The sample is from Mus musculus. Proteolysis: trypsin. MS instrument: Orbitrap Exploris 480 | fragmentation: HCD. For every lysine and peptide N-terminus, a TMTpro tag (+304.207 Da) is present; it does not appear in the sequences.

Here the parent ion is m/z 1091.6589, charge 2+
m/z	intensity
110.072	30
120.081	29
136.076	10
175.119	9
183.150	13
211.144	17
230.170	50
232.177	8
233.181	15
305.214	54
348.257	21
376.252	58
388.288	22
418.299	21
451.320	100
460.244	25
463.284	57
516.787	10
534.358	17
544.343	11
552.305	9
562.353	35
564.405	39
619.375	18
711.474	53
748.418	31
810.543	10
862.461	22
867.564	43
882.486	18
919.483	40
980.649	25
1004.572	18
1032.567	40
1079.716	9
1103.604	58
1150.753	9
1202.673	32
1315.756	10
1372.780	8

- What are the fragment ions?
  451.320 y1 +K, 564.405 y2 +L, 711.474 y3 +F, 810.543 y4 +V, 867.564 y5 +G, 980.649 y6 +I, 1079.716 y7 +V, 1150.753 y8 +A, 376.252 b1 +A, 463.284 b2 +S, 562.353 b3 +V, 619.375 b4 +G, 748.418 b5 +E, 862.461 b6 +N, 919.483 b7 +G, 1032.567 b8 +L, 1103.604 b9 +A, 1202.673 b10 +V, 1315.756 b11 +I, 1372.780 b12 +G, 544.343 b3-H2O, 348.257 a1, 534.358 a3, 1004.572 a8, 120.081 imm(F), 305.214 cleaved tag

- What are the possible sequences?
  ASVGENGLAVIGVFLK (very high, 99%)

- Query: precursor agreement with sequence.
  Theoretical m/z 1091.6582; mass error +0.6 ppm.